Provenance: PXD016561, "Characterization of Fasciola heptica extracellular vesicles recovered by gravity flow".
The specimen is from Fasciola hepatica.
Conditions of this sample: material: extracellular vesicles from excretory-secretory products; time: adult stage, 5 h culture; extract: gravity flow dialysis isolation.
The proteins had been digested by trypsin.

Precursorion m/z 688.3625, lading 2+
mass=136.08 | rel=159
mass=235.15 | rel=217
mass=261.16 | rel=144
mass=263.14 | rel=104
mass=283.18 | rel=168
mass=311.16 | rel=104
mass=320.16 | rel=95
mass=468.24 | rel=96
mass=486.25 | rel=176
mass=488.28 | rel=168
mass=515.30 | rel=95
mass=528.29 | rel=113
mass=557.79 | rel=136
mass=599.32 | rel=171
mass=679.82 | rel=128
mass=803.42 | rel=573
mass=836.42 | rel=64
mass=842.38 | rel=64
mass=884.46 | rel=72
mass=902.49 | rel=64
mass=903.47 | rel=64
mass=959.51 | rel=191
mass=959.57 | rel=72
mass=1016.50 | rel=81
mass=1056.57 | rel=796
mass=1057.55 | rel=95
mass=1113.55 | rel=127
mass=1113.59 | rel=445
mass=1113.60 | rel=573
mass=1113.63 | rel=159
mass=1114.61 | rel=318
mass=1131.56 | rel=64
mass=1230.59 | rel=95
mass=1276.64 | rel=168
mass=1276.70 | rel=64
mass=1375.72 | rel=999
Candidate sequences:
1. VYGPGVDTVNLNK (99%)
Modifications: none | Monoisotopic mass: 1374.7143 Da | Explained intensity: 55% | Bonds covered: 7 of 12 | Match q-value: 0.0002 | Protein: Rab-protein 8 (D915_004592, A0A2H1CH07) | Position in protein: 204-216 | Species: Fasciola hepatica | Measured neutral mass: 1374.710 Da | Order taken from the database: D7-V9, N10-K13
Ion assignments:
488.28: y_4
803.42: y_7 +DTV
902.49: y_8 +V
959.51: y_9 +G
1056.57: y_10 +P
1113.59: y_11 +G
1276.64: y_12 +Y
263.14: b_2 +VY
320.16: b_3 +G
235.15: a_2
1375.72: prec
136.08: imm. Y